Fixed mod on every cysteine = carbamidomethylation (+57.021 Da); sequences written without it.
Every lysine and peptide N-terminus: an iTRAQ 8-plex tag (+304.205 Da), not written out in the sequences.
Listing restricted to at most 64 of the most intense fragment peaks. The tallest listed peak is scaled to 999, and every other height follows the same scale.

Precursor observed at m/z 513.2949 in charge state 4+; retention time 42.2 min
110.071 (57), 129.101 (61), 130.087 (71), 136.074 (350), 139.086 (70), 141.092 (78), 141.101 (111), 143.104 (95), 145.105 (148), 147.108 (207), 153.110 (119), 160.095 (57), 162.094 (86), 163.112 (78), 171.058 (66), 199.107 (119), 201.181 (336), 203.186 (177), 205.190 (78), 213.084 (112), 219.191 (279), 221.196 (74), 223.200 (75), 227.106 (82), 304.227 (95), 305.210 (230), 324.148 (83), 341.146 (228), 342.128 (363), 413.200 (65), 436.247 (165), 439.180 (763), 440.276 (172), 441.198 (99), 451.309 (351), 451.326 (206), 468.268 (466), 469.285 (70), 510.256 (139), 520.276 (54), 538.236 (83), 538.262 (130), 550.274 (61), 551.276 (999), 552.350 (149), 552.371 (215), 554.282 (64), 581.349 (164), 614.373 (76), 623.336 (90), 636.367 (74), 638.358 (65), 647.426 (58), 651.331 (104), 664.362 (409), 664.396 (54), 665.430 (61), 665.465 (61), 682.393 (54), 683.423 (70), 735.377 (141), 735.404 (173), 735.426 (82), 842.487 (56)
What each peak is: int. PED = 342.128; b1 = 436.247; int. PPED = 439.180; int. PEDV = 441.198; y1 = 451.326; b2 = 551.276; y2 = 552.371; int. PEDVL = 554.282; a3 = 636.367; int. PPEDVL = 651.331; b3 = 664.362; b4 = 735.404
Rank 1: MDLAPPEDVLLTK
How sure: confident, 99%
Molecular formula: C78[13C]14H156N20[15N]2O27S; Calculated monoisotopic mass: 2049.1641 Da; Precursor error: -6.6 ppm; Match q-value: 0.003; Protein match: Microtubule-associated protein 4 (Map4, P27546); Observed mass: 2049.150 Da; Residues whose order the peaks leave open: P5-L11

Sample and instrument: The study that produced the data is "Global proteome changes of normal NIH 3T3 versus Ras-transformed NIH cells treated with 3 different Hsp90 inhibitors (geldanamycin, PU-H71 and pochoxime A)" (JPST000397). Species sampled: Mus musculus. The sample: material: cultured fibroblast cells; time: 24 h treatment; medium: DMEM with 10% fetal bovine serum; mixed in run: normal NIH-3T3 and Ras-transformed NIH-3T3 cells treated with vehicle (DMSO), geldanamycin, PU-H71 or pochoxime A. Cleavage enzyme: trypsin. The mass spectrometer used for acquisition was TripleTOF 5600.